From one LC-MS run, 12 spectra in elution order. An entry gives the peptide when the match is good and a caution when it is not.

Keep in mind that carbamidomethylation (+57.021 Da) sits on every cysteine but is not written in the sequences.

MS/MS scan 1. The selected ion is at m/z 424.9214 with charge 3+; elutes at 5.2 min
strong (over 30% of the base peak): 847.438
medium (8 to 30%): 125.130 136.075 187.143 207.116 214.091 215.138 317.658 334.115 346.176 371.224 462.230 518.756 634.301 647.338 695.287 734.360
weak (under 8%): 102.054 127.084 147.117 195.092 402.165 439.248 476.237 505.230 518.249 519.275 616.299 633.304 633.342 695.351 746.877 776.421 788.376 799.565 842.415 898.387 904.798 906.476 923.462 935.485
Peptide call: no peptide assigned

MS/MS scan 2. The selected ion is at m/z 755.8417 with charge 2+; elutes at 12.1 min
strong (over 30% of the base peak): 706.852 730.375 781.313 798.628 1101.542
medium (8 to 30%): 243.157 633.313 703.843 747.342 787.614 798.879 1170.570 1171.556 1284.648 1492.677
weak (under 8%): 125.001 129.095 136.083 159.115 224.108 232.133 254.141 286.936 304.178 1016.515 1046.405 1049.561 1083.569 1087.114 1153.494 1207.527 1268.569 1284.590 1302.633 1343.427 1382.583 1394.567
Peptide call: KNS[Phospho]EELPTEVER [90%]
Precursor error: -1.6 ppm
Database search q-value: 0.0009
Matched peaks: prec-H3PO4++ 706.852, y6 730.375, b6 781.313, y9 1101.542, y10-H3PO4 1170.570, b10 1207.527, y11 1382.583

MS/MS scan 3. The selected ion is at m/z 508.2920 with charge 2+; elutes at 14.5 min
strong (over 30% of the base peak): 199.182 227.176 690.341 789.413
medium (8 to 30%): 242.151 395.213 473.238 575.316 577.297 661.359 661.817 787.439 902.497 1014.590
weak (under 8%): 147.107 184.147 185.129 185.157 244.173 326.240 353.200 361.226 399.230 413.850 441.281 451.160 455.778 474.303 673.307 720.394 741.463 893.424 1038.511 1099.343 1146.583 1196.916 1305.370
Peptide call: LLVDGSGNLK [85%]
Precursor error: -1.5 ppm
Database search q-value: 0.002
Matched peaks: a2 199.182, b2 227.176, b3 326.240, y8++ 395.213, y6 575.316, y7-NH3 673.307, y7 690.341, y8 789.413, y9 902.497

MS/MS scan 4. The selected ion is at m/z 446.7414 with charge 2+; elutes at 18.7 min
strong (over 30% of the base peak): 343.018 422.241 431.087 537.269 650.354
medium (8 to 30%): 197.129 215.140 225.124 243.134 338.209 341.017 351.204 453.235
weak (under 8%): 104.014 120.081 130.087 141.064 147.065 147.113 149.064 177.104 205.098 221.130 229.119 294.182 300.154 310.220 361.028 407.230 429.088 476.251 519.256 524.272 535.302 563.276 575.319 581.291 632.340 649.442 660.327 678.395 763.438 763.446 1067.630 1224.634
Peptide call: ELLDAGFK [99%]
Precursor error: -2.2 ppm
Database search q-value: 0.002
Matched peaks: Imm-F 120.081, y1-NH3 130.087, y1 147.113, int(GF-CO) 177.104, int(GF) 205.098, a2 215.140, b2-H2O 225.124, int(LD) 229.119, b2 243.134, y2 294.182, int(LDA) 300.154, b3-H2O 338.209, y3 351.204, y4 422.241, b4-H2O 453.235, y5-H2O 519.256, b5-H2O 524.272, y5 537.269, b6-H2O 581.291, y6-H2O 632.340, y6 650.354, y7 763.438

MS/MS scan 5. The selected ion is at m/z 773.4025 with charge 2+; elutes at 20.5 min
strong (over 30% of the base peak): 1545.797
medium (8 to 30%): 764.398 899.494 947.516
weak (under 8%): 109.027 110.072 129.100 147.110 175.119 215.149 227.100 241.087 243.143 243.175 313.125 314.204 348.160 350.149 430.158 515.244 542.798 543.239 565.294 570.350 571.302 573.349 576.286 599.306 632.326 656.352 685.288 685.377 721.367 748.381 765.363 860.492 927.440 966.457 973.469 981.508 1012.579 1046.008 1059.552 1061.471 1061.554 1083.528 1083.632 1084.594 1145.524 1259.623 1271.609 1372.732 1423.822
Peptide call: FSNLHSLSSGDILR [80%]
Matched peaks: Imm-H 110.072, y1 175.119, y10++ 542.798, y12++ 656.352, prec-H2O++ 764.398, y8 860.492, y9 947.516, b9 973.469, y10 1084.594, b11 1145.524, prec 1545.797

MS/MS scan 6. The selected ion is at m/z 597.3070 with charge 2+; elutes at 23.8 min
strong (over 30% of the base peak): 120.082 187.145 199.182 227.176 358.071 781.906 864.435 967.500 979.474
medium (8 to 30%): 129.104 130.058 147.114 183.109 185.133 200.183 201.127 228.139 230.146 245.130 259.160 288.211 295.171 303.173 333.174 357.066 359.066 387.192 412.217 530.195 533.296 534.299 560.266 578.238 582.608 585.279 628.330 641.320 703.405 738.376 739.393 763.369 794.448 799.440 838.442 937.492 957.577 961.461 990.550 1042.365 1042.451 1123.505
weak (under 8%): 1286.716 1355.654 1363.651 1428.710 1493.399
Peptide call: TLDSIMSLGEK [75%]
Matched peaks: y1 147.114, a2 187.145, y3 333.174, y5 533.296, y8 864.435, y9-H2O 961.461, y9 979.474

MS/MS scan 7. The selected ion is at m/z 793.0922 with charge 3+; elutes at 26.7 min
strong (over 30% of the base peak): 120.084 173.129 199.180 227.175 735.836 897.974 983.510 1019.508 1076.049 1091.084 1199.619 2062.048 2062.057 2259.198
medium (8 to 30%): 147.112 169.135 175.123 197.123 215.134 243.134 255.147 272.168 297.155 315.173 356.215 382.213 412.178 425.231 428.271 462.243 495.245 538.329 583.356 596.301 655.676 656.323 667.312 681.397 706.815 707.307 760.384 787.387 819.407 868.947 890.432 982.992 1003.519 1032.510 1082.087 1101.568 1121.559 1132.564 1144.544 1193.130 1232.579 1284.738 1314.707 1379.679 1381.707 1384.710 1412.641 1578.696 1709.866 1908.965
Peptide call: LLLENPAVNVDPVLAGTENDKR [90%]
Precursor error: -4.3 ppm
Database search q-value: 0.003
Matched peaks: a2 199.180, b2 227.175, b5 583.356, int(PAVNVD) 596.301, y7 819.407, y8 890.432, y17++ 897.974, y9 1003.519, y19++ 1019.508, y20++ 1076.049, y11 1199.619, y18 1908.965

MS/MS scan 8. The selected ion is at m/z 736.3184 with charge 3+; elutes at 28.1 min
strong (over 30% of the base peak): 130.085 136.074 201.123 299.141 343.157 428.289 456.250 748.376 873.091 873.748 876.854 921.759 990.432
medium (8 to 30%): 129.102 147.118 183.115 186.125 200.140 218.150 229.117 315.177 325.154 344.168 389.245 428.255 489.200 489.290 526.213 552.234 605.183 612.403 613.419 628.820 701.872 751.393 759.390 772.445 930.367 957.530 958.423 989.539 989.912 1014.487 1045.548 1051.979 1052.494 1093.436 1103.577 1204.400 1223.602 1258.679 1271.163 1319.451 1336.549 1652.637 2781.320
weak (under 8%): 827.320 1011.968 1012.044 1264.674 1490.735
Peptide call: unidentified

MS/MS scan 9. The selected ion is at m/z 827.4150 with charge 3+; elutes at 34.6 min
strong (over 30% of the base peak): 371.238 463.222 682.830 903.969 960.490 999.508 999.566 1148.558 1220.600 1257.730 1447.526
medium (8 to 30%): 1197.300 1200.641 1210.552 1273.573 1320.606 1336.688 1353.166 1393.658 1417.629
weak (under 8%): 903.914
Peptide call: ALYDVIEYDENRLTEAVDVPR [60%]
Matched peaks: y3 371.238, b4 463.222, b15-H2O++ 903.914, y9 999.566, y19++ 1148.558

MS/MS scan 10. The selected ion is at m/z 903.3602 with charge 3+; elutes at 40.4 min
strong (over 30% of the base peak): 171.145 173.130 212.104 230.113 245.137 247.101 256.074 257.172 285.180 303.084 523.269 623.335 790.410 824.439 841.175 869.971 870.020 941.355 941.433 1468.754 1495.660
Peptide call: unidentified

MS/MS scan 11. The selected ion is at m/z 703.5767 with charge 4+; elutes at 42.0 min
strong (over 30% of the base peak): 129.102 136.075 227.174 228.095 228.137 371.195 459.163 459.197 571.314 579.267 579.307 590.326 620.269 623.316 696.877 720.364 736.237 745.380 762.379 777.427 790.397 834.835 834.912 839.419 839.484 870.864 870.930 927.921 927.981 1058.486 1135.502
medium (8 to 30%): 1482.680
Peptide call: unknown

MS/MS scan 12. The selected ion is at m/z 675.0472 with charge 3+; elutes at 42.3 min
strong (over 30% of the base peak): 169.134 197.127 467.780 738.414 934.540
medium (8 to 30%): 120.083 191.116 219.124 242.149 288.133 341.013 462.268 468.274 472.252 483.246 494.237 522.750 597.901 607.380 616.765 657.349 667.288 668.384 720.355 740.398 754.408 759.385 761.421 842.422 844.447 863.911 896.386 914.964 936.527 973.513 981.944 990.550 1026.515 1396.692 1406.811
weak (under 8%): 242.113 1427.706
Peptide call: AFSAIQGTLTVPVMFLSLK [60%]
Matched peaks: Imm-F 120.083, a2 191.116, b3-H2O 288.133, y8++ 467.780, b5-H2O 472.252, y5 607.380, y6 738.414, y8 934.540, b10-NH3 973.513

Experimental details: Sample details: organism: Schwanniomyces etchellsii; strain: CECT 11406; material: yeast cells. The enzyme used for digestion was trypsin. The instrument used was TripleTOF 6600+.